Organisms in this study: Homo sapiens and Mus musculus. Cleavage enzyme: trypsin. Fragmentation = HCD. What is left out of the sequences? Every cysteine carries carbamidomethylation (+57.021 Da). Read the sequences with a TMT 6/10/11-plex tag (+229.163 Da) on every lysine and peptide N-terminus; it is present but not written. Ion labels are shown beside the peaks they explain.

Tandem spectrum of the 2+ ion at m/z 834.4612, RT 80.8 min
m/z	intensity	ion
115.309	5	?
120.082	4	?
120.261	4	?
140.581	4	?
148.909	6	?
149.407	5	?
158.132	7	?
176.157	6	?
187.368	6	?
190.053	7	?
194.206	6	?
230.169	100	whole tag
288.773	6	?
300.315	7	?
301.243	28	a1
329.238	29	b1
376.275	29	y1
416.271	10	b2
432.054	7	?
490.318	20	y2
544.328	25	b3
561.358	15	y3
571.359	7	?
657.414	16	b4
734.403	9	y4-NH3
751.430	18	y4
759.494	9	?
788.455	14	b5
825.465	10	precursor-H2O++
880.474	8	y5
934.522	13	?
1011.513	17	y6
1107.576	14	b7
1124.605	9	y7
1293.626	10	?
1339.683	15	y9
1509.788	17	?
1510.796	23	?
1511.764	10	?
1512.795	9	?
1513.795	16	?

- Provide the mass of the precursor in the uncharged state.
  In daltons, 1666.908, from (m/z − 1.00728) × 2.

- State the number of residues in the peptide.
  Residue count: 10.

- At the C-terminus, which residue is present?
  Lysine, written K.

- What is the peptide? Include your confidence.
  * VSQLMEW(kyn)ANK (probable, 90%)

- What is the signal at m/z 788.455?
  m/z 788.455 is identified as b5, representing the first 5 residues (VSQLM), charge 1+.